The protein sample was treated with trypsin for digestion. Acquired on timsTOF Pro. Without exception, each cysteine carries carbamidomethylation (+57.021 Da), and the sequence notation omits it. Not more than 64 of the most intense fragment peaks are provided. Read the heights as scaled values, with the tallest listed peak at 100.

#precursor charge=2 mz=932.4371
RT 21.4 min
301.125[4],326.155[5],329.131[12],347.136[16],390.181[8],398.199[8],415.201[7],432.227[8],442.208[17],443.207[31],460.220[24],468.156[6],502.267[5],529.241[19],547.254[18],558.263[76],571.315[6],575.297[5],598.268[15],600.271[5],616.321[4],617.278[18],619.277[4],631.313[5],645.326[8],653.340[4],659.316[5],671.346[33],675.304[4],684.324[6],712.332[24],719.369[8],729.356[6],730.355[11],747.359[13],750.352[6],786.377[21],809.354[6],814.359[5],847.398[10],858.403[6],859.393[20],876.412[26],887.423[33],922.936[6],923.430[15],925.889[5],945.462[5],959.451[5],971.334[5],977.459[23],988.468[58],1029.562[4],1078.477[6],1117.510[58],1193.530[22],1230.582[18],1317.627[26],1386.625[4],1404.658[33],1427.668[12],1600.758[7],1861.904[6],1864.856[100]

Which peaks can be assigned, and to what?
329.131 b3-H2O, 347.136 b3, 390.181 y3, 432.227 a4, 442.208 b4-H2O, 460.220 b4, 529.241 b5-H2O, 547.254 b5, 558.263 y5, 659.316 y12++, 671.346 y6, 719.369 a7, 729.356 b7-H2O, 747.359 b7, 786.377 y7, 858.403 b8-H2O, 859.393 b8-NH3, 876.412 b8, 887.423 y8, 923.430 prec-H2O++, 959.451 b9-H2O, 977.459 b9, 988.468 y9, 1117.510 y10, 1193.530 b11, 1230.582 y11, 1317.627 y12, 1386.625 b13-NH3, 1404.658 y13, 1600.758 y15-H2O

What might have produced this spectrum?
MNTISSLETTDLPAAYH
Conf.: near certain

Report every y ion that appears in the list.
y3, y5, y6, y7, y8, y9, y10, y11, y12 and y13.

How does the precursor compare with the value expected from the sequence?
The error is -6.6 ppm relative to the theoretical m/z of 932.4433.